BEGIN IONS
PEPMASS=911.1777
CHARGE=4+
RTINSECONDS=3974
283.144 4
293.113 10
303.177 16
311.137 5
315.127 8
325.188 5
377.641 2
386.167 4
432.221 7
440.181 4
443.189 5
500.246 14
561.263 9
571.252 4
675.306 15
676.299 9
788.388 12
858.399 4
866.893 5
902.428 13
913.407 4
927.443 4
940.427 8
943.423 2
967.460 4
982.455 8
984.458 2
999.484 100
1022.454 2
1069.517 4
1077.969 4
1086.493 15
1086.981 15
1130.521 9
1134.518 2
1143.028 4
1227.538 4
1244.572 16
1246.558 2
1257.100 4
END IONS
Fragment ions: {"y8": 999.484, "y2": 303.177, "y10": 1244.572, "b18++": 1086.493, "y5": 675.306, "y8++": 500.246, "y7": 902.428, "y6": 788.388, "internal YE": 293.113, "y4": 561.263, "y9": 1130.521, "y8-NH3": 982.455, "internal DAQ": 315.127, "b16++": 940.427, "y3": 432.221, "internal DAQQ": 443.189, "b15++": 866.893, "internal PNL": 325.188, "internal FY": 311.137, "b19++": 1143.028, "b18-NH3++": 1077.969, "internal FYE": 440.181, "b4": 386.167, "y10-NH3": 1227.538, "internal FY-CO": 283.144, "b8-H2O": 943.423, "b19-NH3++": 1134.518}
Possible peptides:
#1 ADAQQNK(+58.01)FNKDQQSAFYEILNMPNLNEEQR (0.25)
#2 ADAQQNKFNK(+58.01)DQQSAFYEILNMPNLNEEQR (0.10)

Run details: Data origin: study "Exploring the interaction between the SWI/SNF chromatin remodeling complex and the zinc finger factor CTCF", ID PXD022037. Species of origin: Homo sapiens. Sample details: strain: WiT49; material: cell lysate immunoprecipitate; genotype: CTCF overexpression; treatment: anti-CTCF immunoprecipitation; lysate pretreatment: none. Cleavage enzyme: trypsin. Instrument: Q Exactive HF, HCD.